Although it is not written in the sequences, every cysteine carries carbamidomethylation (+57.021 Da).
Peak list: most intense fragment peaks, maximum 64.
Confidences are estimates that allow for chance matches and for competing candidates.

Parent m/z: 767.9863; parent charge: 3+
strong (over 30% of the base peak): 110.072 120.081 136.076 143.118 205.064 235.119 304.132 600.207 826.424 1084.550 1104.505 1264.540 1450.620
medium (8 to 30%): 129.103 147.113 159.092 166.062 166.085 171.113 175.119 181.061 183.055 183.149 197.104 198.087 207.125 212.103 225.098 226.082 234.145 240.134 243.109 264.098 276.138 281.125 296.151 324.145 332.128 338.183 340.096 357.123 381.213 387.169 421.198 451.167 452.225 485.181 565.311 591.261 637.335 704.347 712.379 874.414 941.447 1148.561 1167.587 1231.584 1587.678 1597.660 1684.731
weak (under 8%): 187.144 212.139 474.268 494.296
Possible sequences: {"QNMEDPHWCYDNFINYR": "99%"}
Calculated mass: 2300.9368 Da
Mass error: +0.1 ppm
Share of listed intensity explained: 51%
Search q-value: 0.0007
Neutral mass: 2300.937 Da
Order not fixed by the main ion series: Q1-N2, M3-D5
Fragment assignments: 110.072: H immonium, 120.081: F immonium, 136.076: Y immonium, 159.092: W immonium, 175.119: y1, 207.125: int. PH-28, 225.098: b2-18, 226.082: b2-17, 235.119: int. PH, 243.109: b2, 296.151: int. HW-28, 324.145: int. HW, 338.183: y2, 357.123: b3-17, 421.198: int. PHW, 452.225: y3, 485.181: b4-18, 565.311: y4, 600.207: b5-18, 712.379: y5, 826.424: y6, 941.447: y7, 1104.505: y8, 1264.540: y9, 1450.620: y10, 1587.678: y11, 1684.731: y12

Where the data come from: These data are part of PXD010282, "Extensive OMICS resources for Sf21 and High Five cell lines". Species listed for the study: Spodoptera frugiperda and Trichoplusia ni. Recorded for this sample: strain: Sf21; material: cells; extract: tryptic peptides, high pH reversed-phase prefractionated; method: MaxQuant Andromeda peak list, HCD FTMS. Digested with trypsin. Multiply charged fragments may be listed at their singly charged m/z, since the data were charge-deconvoluted.